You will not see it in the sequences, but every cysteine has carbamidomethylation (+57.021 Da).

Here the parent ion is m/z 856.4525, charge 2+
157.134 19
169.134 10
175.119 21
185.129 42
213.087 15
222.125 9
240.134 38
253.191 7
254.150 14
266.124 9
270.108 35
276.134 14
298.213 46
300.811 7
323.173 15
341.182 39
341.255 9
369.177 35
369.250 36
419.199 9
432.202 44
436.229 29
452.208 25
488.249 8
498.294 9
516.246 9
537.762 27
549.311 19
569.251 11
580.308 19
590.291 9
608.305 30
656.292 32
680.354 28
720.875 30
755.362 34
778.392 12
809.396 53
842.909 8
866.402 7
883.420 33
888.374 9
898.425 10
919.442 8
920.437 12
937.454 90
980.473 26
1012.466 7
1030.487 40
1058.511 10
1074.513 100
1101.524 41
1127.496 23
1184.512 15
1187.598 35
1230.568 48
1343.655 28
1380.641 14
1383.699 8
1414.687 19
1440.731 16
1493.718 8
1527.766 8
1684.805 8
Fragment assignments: 175.119 y1 +R | 432.202 y3 +PC | 656.292 y5 +SH | 755.362 y6 +V | 883.420 y7 +Q | 1030.487 y8 +F | 1101.524 y9 +A | 1230.568 y10 +E | 1343.655 y11 +L | 1414.687 y12 +A | 1527.766 y13 +L | 185.129 b2 +AL | 298.213 b3 +L | 369.250 b4 +A | 157.134 a2 | 341.255 a4
Possible peptides:
- ALLALEAFQVSHPCR | high
Elemental formula: C76H122N22O21S; Share of listed intensity explained: 34%; Bond coverage: 11 of 14; Protein match: Maleylacetoacetate isomerase (Gstz1, P57113); Position in protein: 192-206; Taxon: Rattus norvegicus; Residues the ladder does not order: A1-L2, S11-H12, P13-C14

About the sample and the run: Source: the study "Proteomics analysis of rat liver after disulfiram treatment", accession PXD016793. This one is from Rattus norvegicus. The digesting enzyme was trypsin. Mass spectrometer Q Exactive, fragmentation HCD.